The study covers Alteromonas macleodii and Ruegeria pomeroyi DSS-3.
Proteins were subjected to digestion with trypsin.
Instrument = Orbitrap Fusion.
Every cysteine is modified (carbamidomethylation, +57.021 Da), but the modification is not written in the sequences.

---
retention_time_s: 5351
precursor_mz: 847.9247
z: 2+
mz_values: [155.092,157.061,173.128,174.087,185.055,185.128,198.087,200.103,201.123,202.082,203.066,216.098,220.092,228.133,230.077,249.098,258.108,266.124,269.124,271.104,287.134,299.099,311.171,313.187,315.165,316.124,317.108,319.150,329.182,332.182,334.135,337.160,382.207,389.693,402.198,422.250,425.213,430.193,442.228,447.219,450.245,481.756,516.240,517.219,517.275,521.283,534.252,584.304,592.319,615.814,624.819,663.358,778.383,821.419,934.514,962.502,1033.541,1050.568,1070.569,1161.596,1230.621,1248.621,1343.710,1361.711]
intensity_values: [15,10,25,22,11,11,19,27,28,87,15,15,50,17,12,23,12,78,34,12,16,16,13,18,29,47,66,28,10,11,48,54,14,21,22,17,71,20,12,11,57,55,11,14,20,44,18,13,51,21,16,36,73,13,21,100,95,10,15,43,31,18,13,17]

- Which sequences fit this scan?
  HQAIAAADALAQSLNSN (very strong)

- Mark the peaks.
  - SL-28 internal, 173.128
- AI internal, 185.128
- QS-18 internal, 198.087
- QA internal, 200.103
- SL internal, 201.123
- y2-18, 202.082
- y2-17, 203.066
- QS internal, 216.098
- y2, 220.092
- LN internal, 228.133
- b2-17, 249.098
- AAD internal, 258.108
- b2, 266.124
- AQS-18 internal, 269.124
- AQS internal, 287.134
- QSL-18 internal, 311.171
- QAI internal, 313.187
- SLN internal, 315.165
- y3-18, 316.124
- y3-17, 317.108
- b3-18, 319.150
- QSL internal, 329.182
- y3, 334.135
- b3, 337.160
- b8(2+), 389.693
- SLNS internal, 402.198
- a4, 422.250
- b9(2+), 425.213
- y4-17, 430.193
- y4, 447.219
- b4, 450.245
- b10(2+), 481.756
- y5-18, 516.240
- y5-17, 517.219
- b11(2+), 517.275
- b5, 521.283
- y5, 534.252
- b6, 592.319
- b13-18(2+), 615.814
- b13(2+), 624.819
- b7, 663.358
- b8, 778.383
- a10, 934.514
- b10, 962.502
- b11, 1033.541
- b12, 1161.596
- b13-18, 1230.621
- b13, 1248.621
- b14-18, 1343.710
- b14, 1361.711